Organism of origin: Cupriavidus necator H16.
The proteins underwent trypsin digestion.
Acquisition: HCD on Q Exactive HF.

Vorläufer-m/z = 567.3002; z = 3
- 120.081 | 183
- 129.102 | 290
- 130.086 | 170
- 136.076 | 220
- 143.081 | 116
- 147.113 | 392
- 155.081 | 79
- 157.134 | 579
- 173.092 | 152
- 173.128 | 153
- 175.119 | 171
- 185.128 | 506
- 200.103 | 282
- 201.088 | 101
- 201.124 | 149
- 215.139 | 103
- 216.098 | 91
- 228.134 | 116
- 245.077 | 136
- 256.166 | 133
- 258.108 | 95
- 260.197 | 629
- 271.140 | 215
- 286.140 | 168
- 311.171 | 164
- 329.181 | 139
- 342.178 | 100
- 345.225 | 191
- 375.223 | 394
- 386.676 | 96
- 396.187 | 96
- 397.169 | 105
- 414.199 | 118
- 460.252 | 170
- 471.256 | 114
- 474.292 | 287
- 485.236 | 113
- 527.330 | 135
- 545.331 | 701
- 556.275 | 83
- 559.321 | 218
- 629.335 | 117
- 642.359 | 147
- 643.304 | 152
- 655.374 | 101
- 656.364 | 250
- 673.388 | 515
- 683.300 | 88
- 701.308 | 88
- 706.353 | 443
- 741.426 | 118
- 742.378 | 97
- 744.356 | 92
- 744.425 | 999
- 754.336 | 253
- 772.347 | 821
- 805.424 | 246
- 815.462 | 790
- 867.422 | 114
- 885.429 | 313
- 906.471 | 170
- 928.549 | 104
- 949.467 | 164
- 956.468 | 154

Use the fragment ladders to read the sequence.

The neutral mass is 1698.879 Da for the 3+ precursor at m/z 567.3002.

y ladder from the C-terminus, baseline water + proton = 19.018:
y1 147.113: +128.095 = K
y2 260.197: +113.084 = L/I
y3 375.223: +115.026 = D
y4 474.292: +99.069 = V
y5 545.331: +71.039 = A
y6 673.388: +128.057 = Q
y7 744.425: +71.037 = A
y8 815.462: +71.037 = A
y9 928.549: +113.087 = L/I
Whole peptide (MH+) minus the last y ion: 771.34 = an open gap

Reading the b ions from the N-terminus, with a proton (1.007) as the start:
b2 185.128: +184.121 = a gap consistent with A + L/I
b3 256.166: +71.038 = A
b5 471.256: +215.090 = a gap consistent with N + T, or Q + S
b7 643.304: +172.048 = a gap consistent with D + G
b8 772.347: +129.043 = E
b9 885.429: +113.082 = L/I
b10 956.468: +71.039 = A

These singly charged ions give only part of the sequence: <gap 184.121>A<gap 215.090><gap 172.048>ELAAQAVDLK. Mass does not tell L from I, so L stands for either.

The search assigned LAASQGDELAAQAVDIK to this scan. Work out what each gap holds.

184.121 Da is LA, whose residues add up to 184.121.
215.090 Da is SQ, whose residues add up to 215.091.
172.048 Da is GD, whose residues add up to 172.048.
The peptide's calculated mass is 1698.879 Da.

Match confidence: 99%
Peaks accounted for: 147.11 [y1], 260.20 [y2], 375.22 [y3], 474.29 [y4], 545.33 [y5], 673.39 [y6], 744.43 [y7], 815.46 [y8], 928.55 [y9], 185.13 [b2], 256.17 [b3], 471.26 [b5], 643.30 [b7], 772.35 [b8], 885.43 [b9], 956.47 [b10], 129.10 [y1-18], 130.09 [y1-17], 655.37 [y6-18], 656.36 [y6-17], 754.34 [b8-18], 867.42 [b9-18], 157.13 [a2], 744.36 [a8], 143.08 [internal AA], 200.10 [internal AQ], 216.10 [internal SQ], 245.08 [internal DE], 271.14 [internal AAQ], 286.14 [internal AVD], 342.18 [internal AAQA], 414.20 [internal QAVD]